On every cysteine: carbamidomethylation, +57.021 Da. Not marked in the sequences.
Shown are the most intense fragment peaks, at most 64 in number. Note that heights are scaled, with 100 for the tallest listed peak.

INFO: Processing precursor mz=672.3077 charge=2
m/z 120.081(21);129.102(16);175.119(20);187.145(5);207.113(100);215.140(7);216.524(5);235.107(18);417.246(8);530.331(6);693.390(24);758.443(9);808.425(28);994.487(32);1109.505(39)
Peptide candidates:
  SFDGEDYILER 0.99
Calculated mass: 1342.6041 Da | Mass error: -2.4 ppm | Intensity explained: 88% | Residues the ladder does not order: S1-F2, G4-E5, L9-E10
Peaks accounted for:
120.081,imm. F
175.119,y1
207.113,a2
235.107,b2
417.246,y3
530.331,y4
693.390,y5
808.425,y6
994.487,y8
1109.505,y9

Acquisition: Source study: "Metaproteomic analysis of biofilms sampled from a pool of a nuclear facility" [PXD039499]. Sample conditions: organism: biofilm bacterial community (Sphingomonas, Caulobacter, Acidovorax); material: biofilm scraped from pool wall; setting: storage pool for radioactive materials in a nuclear facility. The protease here was trypsin. Spectra were acquired on Q Exactive HF.